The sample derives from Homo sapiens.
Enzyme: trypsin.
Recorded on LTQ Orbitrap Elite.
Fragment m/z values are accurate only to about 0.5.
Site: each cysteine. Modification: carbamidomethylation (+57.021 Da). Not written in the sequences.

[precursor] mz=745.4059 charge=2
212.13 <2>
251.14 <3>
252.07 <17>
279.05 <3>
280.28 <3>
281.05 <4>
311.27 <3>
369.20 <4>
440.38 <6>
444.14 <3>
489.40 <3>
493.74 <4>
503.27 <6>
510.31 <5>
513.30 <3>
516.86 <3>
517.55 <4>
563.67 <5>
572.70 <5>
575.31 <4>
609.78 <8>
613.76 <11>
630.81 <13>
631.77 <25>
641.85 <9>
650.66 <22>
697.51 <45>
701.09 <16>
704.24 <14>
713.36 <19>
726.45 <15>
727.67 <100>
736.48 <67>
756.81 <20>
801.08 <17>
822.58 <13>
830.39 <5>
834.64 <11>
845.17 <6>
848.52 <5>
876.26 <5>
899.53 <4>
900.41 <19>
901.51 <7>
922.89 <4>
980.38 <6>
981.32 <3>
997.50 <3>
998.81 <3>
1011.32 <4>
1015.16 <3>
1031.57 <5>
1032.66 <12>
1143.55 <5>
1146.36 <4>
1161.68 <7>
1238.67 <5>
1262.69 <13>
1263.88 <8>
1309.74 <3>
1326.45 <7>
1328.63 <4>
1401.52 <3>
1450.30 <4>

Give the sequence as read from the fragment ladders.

A precursor at m/z 745.4059 with charge 2+ means a neutral mass of 1488.797 Da.

y series read C-terminus first; origin at water plus a proton (19.018):
y 252.07: +233.05 = a gap, left open
y 510.31: +258.24 = possibly E + E
y 900.41: +390.10 = a gap, left open
y 1032.66: +132.25 = a gap, left open
y 1161.68: +129.02 = E
y 1262.69: +101.01 = T
Remainder from the last y ion to MH+: 227.11 = a mass that would fit A + R, or K/Q + V, or L/I + N

b-ion series, N-terminus onward, starting at 1.007 (a proton):
b 848.52: +847.51 = a gap, left open
b 980.38: +131.86 = a gap, left open
b 1238.67: +258.29 = possibly E + E
b 1309.74: +71.07 = A
Last b ion to MH+ minus water: 162.05 = a gap, left open

Across the two ladders, b 848.52 to the complement of y 900.41: 258.12 = possibly E + E

From these steps alone: {227.11}TE{132.25}{258.12}{131.86}{258.29}A{162.05}.

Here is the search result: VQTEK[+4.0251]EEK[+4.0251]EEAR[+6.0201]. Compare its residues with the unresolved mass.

Gap 227.11 -> VQ (227.127)
Gap 132.25 -> K[+4.0251] (132.120)
Gap 258.12 -> EE (258.085)
Gap 131.86 -> K[+4.0251] (132.120)
Gap 258.29 -> EE (258.085)
Gap 162.05 -> R[+6.0201] (162.121)
Total: 1488.797 Da calculated, 1488.797 Da from the precursor.

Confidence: high
Peak assignments:
ion	m/z
y2	252.07
b3-H2O	311.27
b4-H2O	440.38
y4	510.31
y8++	516.86
y10++	631.77
prec-H2O++	736.48
b7-H2O	830.39
b7	848.52
y7	900.41
y7 isotope	901.51
b8	980.38
b8 isotope	981.32
y8	1032.66
y9-H2O	1143.55
y9	1161.68
b10	1238.67
y10	1262.69
y10 isotope	1263.88
b11	1309.74